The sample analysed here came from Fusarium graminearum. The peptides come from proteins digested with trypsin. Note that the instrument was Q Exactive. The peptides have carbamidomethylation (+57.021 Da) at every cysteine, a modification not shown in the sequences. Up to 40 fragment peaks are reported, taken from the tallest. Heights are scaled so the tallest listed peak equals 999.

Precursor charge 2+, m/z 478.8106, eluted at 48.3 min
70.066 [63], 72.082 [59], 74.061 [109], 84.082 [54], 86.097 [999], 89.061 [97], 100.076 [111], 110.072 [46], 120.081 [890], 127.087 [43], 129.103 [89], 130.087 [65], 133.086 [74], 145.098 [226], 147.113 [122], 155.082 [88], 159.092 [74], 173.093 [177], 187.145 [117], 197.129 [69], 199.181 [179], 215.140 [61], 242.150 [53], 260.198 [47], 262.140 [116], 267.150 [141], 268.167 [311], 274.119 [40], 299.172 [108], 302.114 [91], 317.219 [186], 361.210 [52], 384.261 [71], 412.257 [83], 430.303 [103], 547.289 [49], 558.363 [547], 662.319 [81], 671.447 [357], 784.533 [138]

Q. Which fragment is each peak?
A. 147.113 y1, 260.198 y2, 317.219 y3, 430.303 y4, 558.363 y6, 671.447 y7, 784.533 y8, 173.093 b2, 129.103 y1-H2O, 130.087 y1-NH3, 155.082 b2-H2O, 268.167 b3-H2O, 145.098 a2, 187.145 internal TL-CO, 197.129 internal TL-H2O, 215.140 internal TL, 242.150 internal IGA, 299.172 internal GAIG, 74.061 immonium T, 84.082 immonium K-NH3, 86.097 immonium L/I

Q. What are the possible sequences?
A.
1. ATLIGAIGLK	firm

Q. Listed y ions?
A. y1, y2, y3, y4, y6, y7 and y8.